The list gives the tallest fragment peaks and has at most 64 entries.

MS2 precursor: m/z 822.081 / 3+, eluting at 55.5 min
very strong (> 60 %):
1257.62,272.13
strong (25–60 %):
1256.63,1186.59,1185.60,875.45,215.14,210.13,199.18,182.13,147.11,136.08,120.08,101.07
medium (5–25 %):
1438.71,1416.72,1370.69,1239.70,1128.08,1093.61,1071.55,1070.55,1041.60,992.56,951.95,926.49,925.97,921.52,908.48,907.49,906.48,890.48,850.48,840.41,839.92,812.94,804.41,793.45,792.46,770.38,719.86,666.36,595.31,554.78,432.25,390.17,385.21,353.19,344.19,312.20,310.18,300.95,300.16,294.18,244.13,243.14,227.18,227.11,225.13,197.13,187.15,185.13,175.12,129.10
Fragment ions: y(1) 147.11, y(12) 1438.71, y(12) 2+ 719.86, y(13) 2+ 770.38, y(15) 2+ 875.45, y(16) 2+ 925.97, b(2) 243.14, y(1)-H2O 129.10, y(2)-H2O 244.13, b(2)-H2O 225.13, b(3)-H2O 353.19, a(2) 215.14, internal TPI-H2O 294.18, internal TPI 312.20, imm. Q 101.07, imm. F 120.08
Putative peptide: ELQENTPITPFNFDDVVDKDK
How sure: 0.90
Alternatives: none close
Modifications: none; Calculated monoisotopic mass: 2463.1805 Da; Explained intensity: 27%; Bonds covered: 6 of 20; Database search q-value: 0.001; Order not shown by the fragments: E1-L2, Q3-N5, P7-I8, P10-D20

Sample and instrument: Proteolysis: trypsin. Instrument: Q Exactive HF-X, HCD.